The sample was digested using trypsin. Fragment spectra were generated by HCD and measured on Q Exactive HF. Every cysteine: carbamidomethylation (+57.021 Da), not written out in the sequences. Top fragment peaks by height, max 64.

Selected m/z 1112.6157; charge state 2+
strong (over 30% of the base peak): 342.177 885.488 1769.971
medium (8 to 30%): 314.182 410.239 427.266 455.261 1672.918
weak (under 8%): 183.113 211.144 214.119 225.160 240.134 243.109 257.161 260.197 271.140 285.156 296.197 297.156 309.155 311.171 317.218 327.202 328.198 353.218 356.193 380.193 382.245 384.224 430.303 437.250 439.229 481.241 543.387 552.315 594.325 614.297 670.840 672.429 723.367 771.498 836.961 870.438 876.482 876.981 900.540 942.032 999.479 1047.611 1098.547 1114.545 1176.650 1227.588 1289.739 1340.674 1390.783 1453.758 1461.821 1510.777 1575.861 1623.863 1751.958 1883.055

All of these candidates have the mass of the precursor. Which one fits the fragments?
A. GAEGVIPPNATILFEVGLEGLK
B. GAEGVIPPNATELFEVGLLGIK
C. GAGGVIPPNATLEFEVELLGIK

The peptide is GAGGVIPPNATLEFEVELLGIK (C).

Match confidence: confident, 99%
What each peak is:
ion	m/z
internal IP	211.144
internal GGV	214.119
b4	243.109
y2	260.197
internal AGGV	285.156
internal PPN	309.155
a5	314.182
y3	317.218
internal GGVI	327.202
b5	342.177
internal PPNA	380.193
a6	427.266
y4	430.303
b6-H2O	437.250
b6	455.261
internal PPNAT	481.241
y5	543.387
b7	552.315
internal PPNATL	594.325
y6	672.429
y7	771.498
y15++	836.961
y16-H2O++	876.482
y16-NH3++	876.981
y16++	885.488
y8	900.540
y17++	942.032
y9	1047.611
y10	1176.650
y11	1289.739
y12	1390.783
y13	1461.821
y14	1575.861
y15	1672.918
y16-H2O	1751.958
y16	1769.971
y17	1883.055